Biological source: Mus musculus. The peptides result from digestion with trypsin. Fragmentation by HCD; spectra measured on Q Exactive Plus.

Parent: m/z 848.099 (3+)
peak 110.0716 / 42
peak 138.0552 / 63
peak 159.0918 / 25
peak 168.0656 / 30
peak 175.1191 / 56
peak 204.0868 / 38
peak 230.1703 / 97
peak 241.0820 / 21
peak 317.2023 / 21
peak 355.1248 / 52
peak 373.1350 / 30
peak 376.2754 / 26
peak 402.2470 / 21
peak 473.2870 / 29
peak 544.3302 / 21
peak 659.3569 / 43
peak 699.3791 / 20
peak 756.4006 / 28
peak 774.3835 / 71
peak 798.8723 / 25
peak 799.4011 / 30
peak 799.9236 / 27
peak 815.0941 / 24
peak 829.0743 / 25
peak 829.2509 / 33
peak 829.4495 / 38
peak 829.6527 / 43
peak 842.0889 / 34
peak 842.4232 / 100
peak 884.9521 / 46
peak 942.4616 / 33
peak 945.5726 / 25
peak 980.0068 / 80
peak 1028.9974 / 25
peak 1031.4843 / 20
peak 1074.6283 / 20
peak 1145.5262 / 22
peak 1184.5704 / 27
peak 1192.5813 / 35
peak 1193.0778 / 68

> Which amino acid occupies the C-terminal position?
Arginine, written R.

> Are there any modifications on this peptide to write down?
Yes, the following: a TMT 6/10/11-plex tag on the N-terminus and a TMT 6/10/11-plex tag on K14.

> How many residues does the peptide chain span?
It contains 18 residues.

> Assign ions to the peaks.
  175.1191 y1+ +R
  402.2470 y3+ +NI
  945.5726 y6+ +GK[+229.1629]E
  473.2870 y6++
  699.3791 y9++ +WHE
  756.4006 y10++ +N
  884.9521 y12++ +QE
  942.4616 y13++ +D
  317.2023 b1+ +[+229.1629]-S
  544.3302 b4+ +AGV
  659.3569 b5+ +D
  774.3835 b6+ +D
  1031.4843 b8+ +QE
  1145.5262 b9+ +N
  842.0889 precursor-H2O+++
  842.4232 precursor-NH3+++
  355.1248 int. DQE-H2O
  373.1350 int. DQE
  110.0716 H immonium
  159.0918 W immonium
  230.1703 tag ion

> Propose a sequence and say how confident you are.
[+229.1629]-SAGVDDQENWHEGK[+229.1629]ENIR (0.99)

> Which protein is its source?
Cytosol aminopeptidase (Lap3, Q9CPY7), residues 105 to 122.

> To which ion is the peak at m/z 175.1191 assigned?
m/z 175.1191 is assigned as y1+, that is, the last residue (R), charge 1+.

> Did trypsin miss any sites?
Missed sites: 1, after K14.